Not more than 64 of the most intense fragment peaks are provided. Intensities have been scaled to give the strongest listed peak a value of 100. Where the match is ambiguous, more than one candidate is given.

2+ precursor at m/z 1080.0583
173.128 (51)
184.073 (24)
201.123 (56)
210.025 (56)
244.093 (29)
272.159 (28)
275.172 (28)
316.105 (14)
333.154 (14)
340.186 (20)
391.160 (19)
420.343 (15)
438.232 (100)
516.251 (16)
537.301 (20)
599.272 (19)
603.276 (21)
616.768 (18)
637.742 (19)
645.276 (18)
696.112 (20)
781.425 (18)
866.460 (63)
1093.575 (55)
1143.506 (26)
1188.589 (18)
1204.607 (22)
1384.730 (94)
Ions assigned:
y3: 275.172
y4: 438.232
y5: 537.301
y8: 866.460
y10: 1093.575
y12: 1384.730
b2: 201.123
b3: 272.159
y11-NH3: 1204.607
b5-NH3: 516.251
b6-NH3: 645.276
a2: 173.128
internal-NE: 244.093
internal-AFN: 333.154
internal-FNE: 391.160
Potential peptides:
- SLAFNEIYQNISELVYGAK [90%]
Chemical formula: C99H151N23O31
Calculated mass: 2158.0946 Da
Explained intensity: 68%
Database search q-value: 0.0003
Taxon: Salmo salar
Residues whose order the peaks leave open: S1-L2, F4-I7, Y8-Q9, N10-I11, S12-L14, G17-K19

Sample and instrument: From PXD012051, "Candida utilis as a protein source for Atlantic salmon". The sample derives from Salmo salar. Conditions of this sample: material: blood plasma. Enzyme: trypsin. Measured on Q Exactive.